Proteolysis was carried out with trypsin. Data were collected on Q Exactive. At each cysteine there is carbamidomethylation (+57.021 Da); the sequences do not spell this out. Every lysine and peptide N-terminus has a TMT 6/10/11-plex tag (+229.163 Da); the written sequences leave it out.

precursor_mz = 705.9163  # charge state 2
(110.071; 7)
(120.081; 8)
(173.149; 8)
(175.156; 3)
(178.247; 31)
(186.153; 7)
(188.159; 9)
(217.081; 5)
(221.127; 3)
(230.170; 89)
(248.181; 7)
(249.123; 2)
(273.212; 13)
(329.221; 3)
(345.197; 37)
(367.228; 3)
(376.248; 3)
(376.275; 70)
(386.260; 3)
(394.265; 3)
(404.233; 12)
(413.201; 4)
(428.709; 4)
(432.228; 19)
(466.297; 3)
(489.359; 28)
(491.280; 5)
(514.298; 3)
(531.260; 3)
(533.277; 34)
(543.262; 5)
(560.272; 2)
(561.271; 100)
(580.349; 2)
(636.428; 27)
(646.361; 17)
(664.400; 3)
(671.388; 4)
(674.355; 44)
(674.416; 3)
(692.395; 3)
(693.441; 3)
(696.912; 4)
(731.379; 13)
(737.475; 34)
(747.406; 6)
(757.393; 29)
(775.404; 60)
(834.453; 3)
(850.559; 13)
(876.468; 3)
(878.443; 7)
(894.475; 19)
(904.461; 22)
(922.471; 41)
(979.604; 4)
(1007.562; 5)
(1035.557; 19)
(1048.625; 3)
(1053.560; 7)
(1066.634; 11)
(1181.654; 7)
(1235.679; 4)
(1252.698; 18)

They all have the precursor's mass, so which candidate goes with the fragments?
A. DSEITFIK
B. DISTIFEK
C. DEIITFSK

A fits best. Matched b and y ions: 14 for A, 5 for B and 4 for C.

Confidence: confident
Fragment matches: {"376.275": "y1", "489.359": "y2", "636.428": "y3", "737.475": "y4", "850.559": "y5", "979.604": "y6", "1066.634": "y7", "345.197": "b1", "432.228": "b2", "561.271": "b3", "674.355": "b4", "775.404": "b5", "922.471": "b6", "1035.557": "b7", "1048.625": "y7-H2O", "543.262": "b3-H2O", "757.393": "b5-H2O", "904.461": "b6-H2O", "404.233": "a2", "533.277": "a3", "646.361": "a4", "747.406": "a5", "894.475": "a6", "1007.562": "a7", "696.912": "p-H2O 2+", "217.081": "internal SE", "221.127": "internal TF-CO", "249.123": "internal TF", "120.081": "imm(F)", "230.170": "cleaved tag"}